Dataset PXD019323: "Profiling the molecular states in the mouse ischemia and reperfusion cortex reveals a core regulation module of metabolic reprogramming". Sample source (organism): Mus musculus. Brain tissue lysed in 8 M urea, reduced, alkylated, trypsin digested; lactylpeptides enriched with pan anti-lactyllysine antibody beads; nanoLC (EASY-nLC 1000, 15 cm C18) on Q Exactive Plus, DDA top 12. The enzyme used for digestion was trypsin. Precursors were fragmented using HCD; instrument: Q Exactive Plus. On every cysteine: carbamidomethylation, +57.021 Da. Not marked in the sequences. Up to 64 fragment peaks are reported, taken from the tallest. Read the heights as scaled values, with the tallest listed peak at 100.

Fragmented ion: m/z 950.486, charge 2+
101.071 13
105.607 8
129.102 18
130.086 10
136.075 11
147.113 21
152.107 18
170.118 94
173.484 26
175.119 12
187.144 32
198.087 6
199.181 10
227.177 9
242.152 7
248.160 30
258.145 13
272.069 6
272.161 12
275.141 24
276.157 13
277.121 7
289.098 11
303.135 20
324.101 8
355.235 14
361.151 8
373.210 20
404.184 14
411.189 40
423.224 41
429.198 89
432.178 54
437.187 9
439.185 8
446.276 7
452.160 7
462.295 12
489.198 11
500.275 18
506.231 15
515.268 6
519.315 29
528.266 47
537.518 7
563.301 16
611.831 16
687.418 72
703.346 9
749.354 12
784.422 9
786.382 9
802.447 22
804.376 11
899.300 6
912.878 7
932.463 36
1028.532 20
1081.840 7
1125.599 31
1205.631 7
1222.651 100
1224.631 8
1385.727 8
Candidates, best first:
1. LLQCYPPPEDAAVK[hydroxyisobutyryl]GR (prob. 85%)
Modifications: hydroxyisobutyrylation on K14; Elemental formula: C84H134N22O26S; Intensity explained: 30%; Backbone bonds with an ion: 10 of 15; Taxon: Mus musculus; Precursor neutral mass: 1898.957 Da; Order taken from the database: P8-E9, A11-V13, K14-G15
What each peak is: imm. Q at 101.071; imm. Y at 136.075; y1 at 175.119; a2 at 199.181; b2 at 227.177; AAV internal at 242.152; b3 at 355.235; PPED internal at 439.185; y3 at 446.276; QCY internal at 452.160; b4 at 515.268; y10^2 at 563.301; y11^2 at 611.831; y6 at 687.418; y7 at 802.447; y9 at 1028.532; y10 at 1125.599; y11-NH3 at 1205.631; y11 at 1222.651; y12 at 1385.727